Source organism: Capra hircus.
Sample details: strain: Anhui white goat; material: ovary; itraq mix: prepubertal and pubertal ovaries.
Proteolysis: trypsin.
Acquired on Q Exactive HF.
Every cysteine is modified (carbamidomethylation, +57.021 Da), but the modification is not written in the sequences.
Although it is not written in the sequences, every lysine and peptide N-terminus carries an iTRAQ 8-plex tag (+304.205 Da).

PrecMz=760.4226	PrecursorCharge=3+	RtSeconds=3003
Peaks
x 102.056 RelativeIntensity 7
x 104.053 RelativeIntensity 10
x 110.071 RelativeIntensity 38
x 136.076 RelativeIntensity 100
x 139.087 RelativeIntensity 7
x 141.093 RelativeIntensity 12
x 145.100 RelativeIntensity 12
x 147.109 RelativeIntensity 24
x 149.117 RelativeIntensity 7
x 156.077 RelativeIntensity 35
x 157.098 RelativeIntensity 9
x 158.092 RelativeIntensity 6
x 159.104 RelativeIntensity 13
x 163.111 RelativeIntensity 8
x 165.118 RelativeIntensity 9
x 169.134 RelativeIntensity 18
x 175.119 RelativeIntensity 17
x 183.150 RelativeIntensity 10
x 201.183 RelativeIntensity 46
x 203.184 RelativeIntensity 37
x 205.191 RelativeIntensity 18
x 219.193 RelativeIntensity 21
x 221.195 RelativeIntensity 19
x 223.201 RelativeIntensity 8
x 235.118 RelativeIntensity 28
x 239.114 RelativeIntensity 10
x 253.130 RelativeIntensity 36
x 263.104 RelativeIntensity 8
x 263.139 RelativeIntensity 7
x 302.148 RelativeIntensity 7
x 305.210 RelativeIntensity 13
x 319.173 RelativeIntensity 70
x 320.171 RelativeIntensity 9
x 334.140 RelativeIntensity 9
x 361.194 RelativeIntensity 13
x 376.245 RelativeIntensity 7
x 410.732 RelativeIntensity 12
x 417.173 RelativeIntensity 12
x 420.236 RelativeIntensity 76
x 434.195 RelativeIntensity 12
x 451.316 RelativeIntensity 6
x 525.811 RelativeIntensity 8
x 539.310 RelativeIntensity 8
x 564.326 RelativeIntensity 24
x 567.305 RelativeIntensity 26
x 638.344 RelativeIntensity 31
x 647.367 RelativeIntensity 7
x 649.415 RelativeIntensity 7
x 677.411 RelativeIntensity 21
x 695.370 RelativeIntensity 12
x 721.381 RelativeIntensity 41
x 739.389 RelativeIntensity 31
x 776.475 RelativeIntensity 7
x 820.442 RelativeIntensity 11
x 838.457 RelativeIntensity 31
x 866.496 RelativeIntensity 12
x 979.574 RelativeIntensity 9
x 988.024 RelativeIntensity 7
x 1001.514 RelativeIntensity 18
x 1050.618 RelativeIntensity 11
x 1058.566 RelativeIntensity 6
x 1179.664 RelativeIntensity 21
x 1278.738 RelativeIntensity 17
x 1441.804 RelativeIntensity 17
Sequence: DFATVYVEAIKDSGR
P(correct): 0.99
PTMs: only the fixed ones
Precursor mass error: +1.8 ppm
Explained intensity: 51%
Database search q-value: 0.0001
Measured neutral mass: 2278.246 Da
Marked peaks: 175.119 (y1+); 319.173 (y3+); 434.195 (y4+); 866.496 (y5+); 979.574 (y6+); 1050.618 (y7+); 525.811 (y7++); 1179.664 (y8+); 1278.738 (y9+); 1441.804 (y10+); 420.236 (b1+); 567.305 (b2+); 638.344 (b3+); 739.389 (b4+); 838.457 (b5+); 1001.514 (b6+); 158.092 (y1-NH3+); 302.148 (y3-NH3+); 417.173 (y4-NH3+); 721.381 (b4-H2O+); 820.442 (b5-H2O+); 539.310 (a2+); 263.139 (int VY); 102.056 (immonium E); 136.076 (immonium Y); 305.210 (tag ion)